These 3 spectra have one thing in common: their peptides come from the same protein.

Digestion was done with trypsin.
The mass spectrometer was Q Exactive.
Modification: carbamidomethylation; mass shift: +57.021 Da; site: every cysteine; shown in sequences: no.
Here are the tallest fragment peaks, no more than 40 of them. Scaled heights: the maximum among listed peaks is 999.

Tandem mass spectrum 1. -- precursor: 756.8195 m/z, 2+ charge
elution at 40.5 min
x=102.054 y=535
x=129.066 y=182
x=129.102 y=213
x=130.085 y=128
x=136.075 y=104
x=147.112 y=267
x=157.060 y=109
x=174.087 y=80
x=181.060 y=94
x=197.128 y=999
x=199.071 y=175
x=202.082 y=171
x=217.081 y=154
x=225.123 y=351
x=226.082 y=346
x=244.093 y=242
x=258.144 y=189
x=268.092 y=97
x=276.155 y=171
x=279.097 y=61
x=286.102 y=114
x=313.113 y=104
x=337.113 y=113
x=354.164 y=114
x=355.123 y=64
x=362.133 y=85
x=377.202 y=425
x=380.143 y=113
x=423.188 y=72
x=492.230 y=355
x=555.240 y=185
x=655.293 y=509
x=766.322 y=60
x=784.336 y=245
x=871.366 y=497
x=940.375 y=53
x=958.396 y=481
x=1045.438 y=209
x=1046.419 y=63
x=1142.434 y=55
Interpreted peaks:
147.112,y1
276.155,y2
377.202,y3
492.230,y4
655.293,y5
784.336,y6
871.366,y7
958.396,y8
1045.438,y9
225.123,b2
354.164,b3
555.240,b5
129.102,y1-18
130.085,y1-17
258.144,y2-18
766.322,y6-18
1142.434,y10-17
197.128,a2
174.087,int. NS-28
199.071,int. SE-18
202.082,int. NS
217.081,int. SE
226.082,int. EN-18
244.093,int. EN
279.097,int. YD
362.133,int. SEY-18
380.143,int. SEY
102.054,imm(E)
136.075,imm(Y)
Best hit: (pyro)-QIENSSSEYDTEK
ID confidence: very high

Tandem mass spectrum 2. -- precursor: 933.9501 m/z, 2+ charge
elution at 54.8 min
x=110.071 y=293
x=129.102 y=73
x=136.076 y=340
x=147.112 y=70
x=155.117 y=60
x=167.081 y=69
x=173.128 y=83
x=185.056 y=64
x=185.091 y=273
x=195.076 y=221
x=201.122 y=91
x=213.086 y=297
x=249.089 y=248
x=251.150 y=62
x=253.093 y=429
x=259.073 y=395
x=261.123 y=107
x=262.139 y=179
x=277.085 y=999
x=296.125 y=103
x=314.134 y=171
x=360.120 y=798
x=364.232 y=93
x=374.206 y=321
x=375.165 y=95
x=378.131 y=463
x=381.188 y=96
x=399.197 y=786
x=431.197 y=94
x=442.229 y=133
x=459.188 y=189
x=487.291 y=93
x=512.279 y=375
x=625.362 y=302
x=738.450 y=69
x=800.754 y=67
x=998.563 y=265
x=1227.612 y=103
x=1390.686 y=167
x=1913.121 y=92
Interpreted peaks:
147.112,y1
262.139,y2
399.197,y3
512.279,y4
625.362,y5
738.450,y6
998.563,y8
1390.686,y11
277.085,b2
378.131,b3
129.102,y1-18
381.188,y3-18
213.086,b2-64
259.073,b2-18
314.134,b3-64
360.120,b3-18
459.188,b4-18
249.089,a2
173.128,int. TV-28
201.122,int. TV
251.150,int. IH
253.093,int. HD
261.123,int. PY
364.232,int. LIH
374.206,int. PYI
375.165,int. NPY
487.291,int. PYIL
110.071,imm(H)
136.076,imm(Y)
Best hit: M(ox)ETVYDNPYILIHDK
ID confidence: very high

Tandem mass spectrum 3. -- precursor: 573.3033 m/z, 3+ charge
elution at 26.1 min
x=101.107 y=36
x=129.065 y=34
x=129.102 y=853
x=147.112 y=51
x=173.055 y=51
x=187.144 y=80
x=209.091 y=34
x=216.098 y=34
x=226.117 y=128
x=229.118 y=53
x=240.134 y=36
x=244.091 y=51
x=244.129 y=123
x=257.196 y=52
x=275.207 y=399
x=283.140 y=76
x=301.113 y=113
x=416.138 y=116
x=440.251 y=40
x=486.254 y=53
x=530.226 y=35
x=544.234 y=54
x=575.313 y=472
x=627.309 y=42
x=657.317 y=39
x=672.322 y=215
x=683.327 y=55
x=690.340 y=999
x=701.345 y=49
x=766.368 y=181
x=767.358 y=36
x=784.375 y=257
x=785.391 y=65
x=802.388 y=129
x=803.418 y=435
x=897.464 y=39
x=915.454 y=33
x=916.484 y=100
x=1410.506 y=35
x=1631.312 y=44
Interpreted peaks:
147.112,y1
275.207,y2
575.313,y6
690.340,y7
803.418,y8
229.118,b2
486.254,b4
701.345,b6
802.388,b7
129.102,y1-18
257.196,y2-18
683.327,b6-18
784.375,b7-18
897.464,b8-18
129.065,int. GA
173.055,int. DG
216.098,int. NT
244.091,int. EN
244.129,int. DK
301.113,int. DGAG
101.107,imm(K)
Best hit: IDKENTTIIDGAGDKK
ID confidence: very high

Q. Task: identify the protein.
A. Chaperonin GroEL (groEL, A0AA87TFM2, Treponema medium).

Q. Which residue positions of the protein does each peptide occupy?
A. METVYDNPYILIHDK (210-224), IDKENTTIIDGAGDKK (324-339), QIENSSSEYDTEK (351-363).

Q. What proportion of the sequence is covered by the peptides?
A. 8%, that is 44 of 544 residues.